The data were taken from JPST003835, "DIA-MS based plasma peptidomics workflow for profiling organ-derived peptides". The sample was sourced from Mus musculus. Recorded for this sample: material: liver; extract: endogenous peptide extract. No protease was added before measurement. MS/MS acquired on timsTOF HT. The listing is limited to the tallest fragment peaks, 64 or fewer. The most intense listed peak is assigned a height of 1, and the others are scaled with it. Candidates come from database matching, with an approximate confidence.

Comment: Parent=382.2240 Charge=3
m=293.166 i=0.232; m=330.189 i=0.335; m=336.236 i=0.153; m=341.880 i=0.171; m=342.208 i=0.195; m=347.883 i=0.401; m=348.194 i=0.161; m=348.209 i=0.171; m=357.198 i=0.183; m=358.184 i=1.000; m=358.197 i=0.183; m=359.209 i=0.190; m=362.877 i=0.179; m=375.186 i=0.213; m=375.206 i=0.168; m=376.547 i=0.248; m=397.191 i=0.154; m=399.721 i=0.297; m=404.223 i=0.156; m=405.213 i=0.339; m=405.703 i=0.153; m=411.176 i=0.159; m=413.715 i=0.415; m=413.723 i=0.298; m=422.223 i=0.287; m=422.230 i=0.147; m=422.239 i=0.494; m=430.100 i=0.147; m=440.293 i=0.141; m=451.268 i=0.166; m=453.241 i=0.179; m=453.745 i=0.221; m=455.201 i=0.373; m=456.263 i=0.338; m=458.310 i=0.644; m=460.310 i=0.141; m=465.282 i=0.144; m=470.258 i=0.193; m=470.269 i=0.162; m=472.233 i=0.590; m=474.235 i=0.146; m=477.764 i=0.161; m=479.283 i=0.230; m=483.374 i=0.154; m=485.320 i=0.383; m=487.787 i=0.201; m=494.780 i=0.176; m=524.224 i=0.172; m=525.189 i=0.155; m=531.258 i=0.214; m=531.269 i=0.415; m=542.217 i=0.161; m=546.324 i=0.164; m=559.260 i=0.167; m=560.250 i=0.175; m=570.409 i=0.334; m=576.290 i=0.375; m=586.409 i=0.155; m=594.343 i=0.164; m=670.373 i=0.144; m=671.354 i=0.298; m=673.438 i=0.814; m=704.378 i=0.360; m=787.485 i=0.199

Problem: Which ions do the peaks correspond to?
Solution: y4 = 458.310, y5 = 586.409, y6 = 673.438, y7 = 787.485, y9++ = 494.780, b3 = 358.184, b4 = 472.233, b5 = 559.260, b7++ = 422.230, b4-NH3 = 455.201, b7-NH3++ = 413.715, b8-NH3++ = 470.258, a3 = 330.189, a5 = 531.269, prec-NH3+++ = 376.547, int(SKRL) = 485.320

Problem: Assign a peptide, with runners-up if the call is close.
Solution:
1) RNSNSKRLLG (confidence 0.99)